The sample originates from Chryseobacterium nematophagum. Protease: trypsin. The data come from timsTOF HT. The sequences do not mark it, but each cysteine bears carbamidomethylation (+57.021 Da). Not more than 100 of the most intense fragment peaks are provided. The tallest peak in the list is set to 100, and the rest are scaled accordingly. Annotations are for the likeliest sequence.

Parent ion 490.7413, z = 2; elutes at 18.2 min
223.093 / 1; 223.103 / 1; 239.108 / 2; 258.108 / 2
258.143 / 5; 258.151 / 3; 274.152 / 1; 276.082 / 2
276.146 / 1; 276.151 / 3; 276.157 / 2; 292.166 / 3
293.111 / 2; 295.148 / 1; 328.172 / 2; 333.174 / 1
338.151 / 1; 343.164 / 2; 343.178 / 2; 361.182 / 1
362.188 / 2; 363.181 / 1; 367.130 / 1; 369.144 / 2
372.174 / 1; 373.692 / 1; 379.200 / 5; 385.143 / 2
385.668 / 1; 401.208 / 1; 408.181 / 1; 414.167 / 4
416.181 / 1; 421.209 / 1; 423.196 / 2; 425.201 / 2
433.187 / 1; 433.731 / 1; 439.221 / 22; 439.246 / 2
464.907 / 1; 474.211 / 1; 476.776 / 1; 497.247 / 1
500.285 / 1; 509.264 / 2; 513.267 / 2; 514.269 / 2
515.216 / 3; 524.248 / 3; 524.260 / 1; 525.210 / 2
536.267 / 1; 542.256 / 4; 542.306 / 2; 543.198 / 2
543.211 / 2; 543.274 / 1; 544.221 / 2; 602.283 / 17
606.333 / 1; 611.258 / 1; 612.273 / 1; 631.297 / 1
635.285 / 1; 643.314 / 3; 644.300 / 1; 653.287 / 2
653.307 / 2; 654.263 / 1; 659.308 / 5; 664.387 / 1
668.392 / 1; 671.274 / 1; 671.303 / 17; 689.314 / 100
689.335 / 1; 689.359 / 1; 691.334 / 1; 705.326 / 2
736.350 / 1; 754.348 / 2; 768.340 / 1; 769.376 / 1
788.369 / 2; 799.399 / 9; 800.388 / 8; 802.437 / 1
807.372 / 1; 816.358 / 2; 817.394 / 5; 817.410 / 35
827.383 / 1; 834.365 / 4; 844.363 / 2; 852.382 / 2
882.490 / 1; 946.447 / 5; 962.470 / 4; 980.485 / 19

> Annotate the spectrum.
276.157 y2 +EK; 439.221 y3 +Y; 602.283 y4 +Y; 689.314 y5 +S; 817.410 y6 +K; 292.166 b2 +YK; 379.200 b3 +S; 542.256 b4 +Y; 705.326 b5 +Y; 834.365 b6 +E; 258.143 y2-H2O; 421.209 y3-H2O; 671.303 y5-H2O; 799.399 y6-H2O; 800.388 y6-NH3; 274.152 b2-H2O; 361.182 b3-H2O; 524.248 b4-H2O; 816.358 b6-H2O; 514.269 a4; 293.111 YE internal; 414.167 SYY internal; 543.211 SYYE internal

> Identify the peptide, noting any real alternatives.
YKSYYEK
Confidence in the match: near certain, 99%

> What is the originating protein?
T9SS C-terminal target domain-containing protein (D1632_09290, A0A3M7LDS2), residues 525 to 531.

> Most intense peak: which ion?
The annotation at m/z 689.314 is y5, which stands for the last 5 residues (SYYEK), charge 1+.

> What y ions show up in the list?
y2, y3, y4, y5 and y6.

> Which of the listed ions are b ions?
b2, b3, b4, b5 and b6.